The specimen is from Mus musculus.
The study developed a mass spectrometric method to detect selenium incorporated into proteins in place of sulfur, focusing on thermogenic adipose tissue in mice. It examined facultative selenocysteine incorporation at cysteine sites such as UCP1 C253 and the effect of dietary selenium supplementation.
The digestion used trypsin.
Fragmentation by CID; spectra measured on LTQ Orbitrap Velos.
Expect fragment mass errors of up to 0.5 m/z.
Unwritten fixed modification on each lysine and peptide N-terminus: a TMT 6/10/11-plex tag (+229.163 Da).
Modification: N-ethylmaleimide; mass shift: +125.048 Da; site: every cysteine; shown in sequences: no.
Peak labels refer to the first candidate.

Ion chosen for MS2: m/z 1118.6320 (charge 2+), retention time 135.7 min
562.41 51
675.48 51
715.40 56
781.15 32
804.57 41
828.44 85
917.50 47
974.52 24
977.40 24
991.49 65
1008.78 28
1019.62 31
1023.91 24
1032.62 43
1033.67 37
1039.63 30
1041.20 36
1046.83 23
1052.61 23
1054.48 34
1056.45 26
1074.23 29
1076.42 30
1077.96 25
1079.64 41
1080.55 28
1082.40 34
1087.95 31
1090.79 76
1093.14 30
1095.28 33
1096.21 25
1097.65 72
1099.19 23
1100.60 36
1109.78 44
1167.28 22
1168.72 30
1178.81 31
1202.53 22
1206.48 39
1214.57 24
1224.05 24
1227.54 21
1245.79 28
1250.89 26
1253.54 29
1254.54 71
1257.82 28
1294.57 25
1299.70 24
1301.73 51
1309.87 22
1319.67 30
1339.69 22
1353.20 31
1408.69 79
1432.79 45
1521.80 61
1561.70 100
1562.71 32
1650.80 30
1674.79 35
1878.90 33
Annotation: y3 = 562.41, y4 = 675.48, y5 = 804.57, y6 = 917.50, y9 = 1245.79, y10 = 1408.69, y11 = 1521.80, y12 = 1650.80, y14 = 1878.90, b4 = 715.40, b5 = 828.44, b6 = 991.49, b8 = 1206.48, b9 = 1319.67, b10 = 1432.79, b11 = 1561.70, b12 = 1674.79, y9-H2O = 1227.54, b6-NH3 = 974.52, parent-H2O²⁺ = 1109.78, b11 13C = 1562.71
Best hit: QVEELYQSLLELGEK
Confidence: very high
Mods: only the fixed ones; Elemental formula: C95[13C]8H168N20[15N]2O32; Calculated mass: 2235.2404 Da; Bond coverage: 10 of 14; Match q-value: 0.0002; From protein: Spectrin alpha chain, non-erythrocytic 1 (Sptan1, P16546); Species: Mus musculus; Neutral mass: 2235.249 Da; Residues whose order the peaks leave open: V2-E3, Q7-S8, G13-K15